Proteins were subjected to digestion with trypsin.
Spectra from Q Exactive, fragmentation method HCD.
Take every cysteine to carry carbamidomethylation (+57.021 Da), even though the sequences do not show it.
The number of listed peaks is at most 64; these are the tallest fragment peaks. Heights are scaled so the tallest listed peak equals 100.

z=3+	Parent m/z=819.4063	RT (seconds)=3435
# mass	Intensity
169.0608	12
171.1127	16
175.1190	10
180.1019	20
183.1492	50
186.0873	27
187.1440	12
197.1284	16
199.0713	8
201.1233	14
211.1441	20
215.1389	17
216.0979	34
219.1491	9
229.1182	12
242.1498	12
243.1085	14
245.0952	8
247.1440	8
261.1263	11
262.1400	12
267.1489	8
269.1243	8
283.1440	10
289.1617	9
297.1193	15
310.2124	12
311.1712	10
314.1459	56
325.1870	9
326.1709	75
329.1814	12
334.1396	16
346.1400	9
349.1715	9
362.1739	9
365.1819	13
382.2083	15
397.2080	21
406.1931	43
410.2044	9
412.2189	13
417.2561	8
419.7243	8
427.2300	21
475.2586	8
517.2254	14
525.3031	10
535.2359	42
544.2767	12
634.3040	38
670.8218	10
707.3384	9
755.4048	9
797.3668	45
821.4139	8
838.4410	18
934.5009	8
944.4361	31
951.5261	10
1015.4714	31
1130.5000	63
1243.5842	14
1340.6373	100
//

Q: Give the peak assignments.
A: 262.14 (y2 +DK); 349.17 (y3 +S); 406.19 (y4 +G); 535.24 (y5 +E); 634.30 (y6 +V); 797.37 (y7 +Y); 944.44 (y8 +F); 1015.47 (y9 +A); 1130.50 (y10 +D); 1243.58 (y11 +L); 1340.64 (y12 +P); 670.82 (y12++); 186.09 (b2 +AN); 314.15 (b3 +Q); 427.23 (b4 +L); 755.40 (b7 +SQL); 517.23 (y5-H2O); 169.06 (b2-NH3); 297.12 (b3-NH3); 410.20 (b4-NH3); 838.44 (b8-H2O); 951.53 (b9-H2O); 183.15 (internal-PL-CO); 187.14 (internal-LT-CO); 197.13 (internal-LT-H2O); 201.12 (internal-LS); 211.14 (internal-PL); 215.14 (internal-LT); 216.10 (internal-SQ); 229.12 (internal-LD); 242.15 (internal-QL); 243.11 (internal-NQ); 245.10 (internal-M(ox)P); 261.13 (internal-LM(ox)); 311.17 (internal-QLS-H2O); 326.17 (internal-PLD); 329.18 (internal-QLS); 334.14 (internal-DAF); 362.17 (internal-TLM(ox)); 397.21 (internal-PLDA); 475.26 (internal-LTLM(ox)); 544.28 (internal-PLDAF); 707.34 (internal-PLDAFY)

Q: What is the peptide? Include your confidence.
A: {"ANQLSQLTLM(ox)PLDAFYVEGSDK": 0.99}

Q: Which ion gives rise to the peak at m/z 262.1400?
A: m/z 262.1400, ion y2, the last 2 residues (DK), charge 1+.

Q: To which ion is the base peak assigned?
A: The ion observed at m/z 1340.6373 is y12. It represents the last 12 residues (PLDAFYVEGSDK), charge 1+.

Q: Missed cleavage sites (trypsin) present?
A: Zero missed sites.